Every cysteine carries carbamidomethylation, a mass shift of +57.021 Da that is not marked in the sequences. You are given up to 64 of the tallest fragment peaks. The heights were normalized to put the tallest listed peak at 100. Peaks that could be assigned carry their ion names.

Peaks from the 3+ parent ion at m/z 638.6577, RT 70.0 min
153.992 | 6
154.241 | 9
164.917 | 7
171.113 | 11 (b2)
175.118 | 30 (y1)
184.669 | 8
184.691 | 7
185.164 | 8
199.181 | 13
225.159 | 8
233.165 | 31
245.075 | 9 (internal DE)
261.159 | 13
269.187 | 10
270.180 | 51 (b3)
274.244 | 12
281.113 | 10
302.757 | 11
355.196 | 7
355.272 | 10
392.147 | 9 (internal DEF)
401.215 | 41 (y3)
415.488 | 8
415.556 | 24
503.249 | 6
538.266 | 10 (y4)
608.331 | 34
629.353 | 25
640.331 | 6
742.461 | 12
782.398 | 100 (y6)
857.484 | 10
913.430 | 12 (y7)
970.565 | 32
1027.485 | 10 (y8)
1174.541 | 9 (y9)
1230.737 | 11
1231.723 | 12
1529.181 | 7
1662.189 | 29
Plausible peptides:
  LGVLIDEFNMPFHPER (confidence 0.99)
PTMs: none | Precursor error: +0.4 ppm | Intensity explained: 43% | Backbone bonds with an ion: 9 of 15 | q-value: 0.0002

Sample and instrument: Taxonomy: Drosophila melanogaster. The sample: material: flight muscle. Digestion of the proteins employed trypsin. The fragmentation method was HCD, and the measurements were made on Q Exactive HF.